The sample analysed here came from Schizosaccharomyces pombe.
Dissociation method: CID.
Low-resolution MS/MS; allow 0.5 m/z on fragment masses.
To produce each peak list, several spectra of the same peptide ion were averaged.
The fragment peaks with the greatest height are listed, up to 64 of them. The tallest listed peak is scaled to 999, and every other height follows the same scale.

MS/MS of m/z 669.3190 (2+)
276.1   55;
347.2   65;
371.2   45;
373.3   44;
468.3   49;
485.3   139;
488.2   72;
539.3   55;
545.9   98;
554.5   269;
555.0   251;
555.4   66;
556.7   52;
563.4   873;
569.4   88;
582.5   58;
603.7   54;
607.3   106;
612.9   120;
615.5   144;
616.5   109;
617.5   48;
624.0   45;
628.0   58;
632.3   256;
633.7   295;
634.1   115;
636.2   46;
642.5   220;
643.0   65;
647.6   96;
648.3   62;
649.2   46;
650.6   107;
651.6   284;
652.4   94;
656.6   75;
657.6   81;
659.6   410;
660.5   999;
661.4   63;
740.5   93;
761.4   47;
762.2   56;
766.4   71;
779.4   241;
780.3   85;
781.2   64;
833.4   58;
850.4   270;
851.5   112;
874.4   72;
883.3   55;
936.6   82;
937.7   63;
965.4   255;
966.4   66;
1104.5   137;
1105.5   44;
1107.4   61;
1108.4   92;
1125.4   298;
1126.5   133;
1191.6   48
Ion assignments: [(660.5, "prec-18(2+)"), (563.4, "y9(2+)"), (1125.4, "y9"), (850.4, "y7"), (632.3, "y5"), (965.4, "y8"), (779.4, "y6"), (485.3, "y4"), (1104.5, "b9"), (1126.5, "y9 M+1"), (612.9, "y10(2+)"), (851.5, "y7 M+1"), (1108.4, "y9-17"), (780.3, "y6 M+1"), (488.2, "b4"), (966.4, "y8 M+1"), (1107.4, "y9-18"), (833.4, "y7-17"), (468.3, "y4-17"), (1191.6, "b10"), (761.4, "y6-18"), (371.2, "y3"), (373.3, "b3"), (1105.5, "b9 M+1")]
Ranked matches:
1) LVC[Carbamidomethyl]DAFFNHSK (0.99)
Modifications: carbamidomethylation on C3
Chemical formula: C60H88N16O17S
Calculated mass: 1336.6234 Da
Share of listed intensity explained: 52%
Bond coverage: 10 of 10
Organism: Schizosaccharomyces pombe
Order not shown by the fragments: none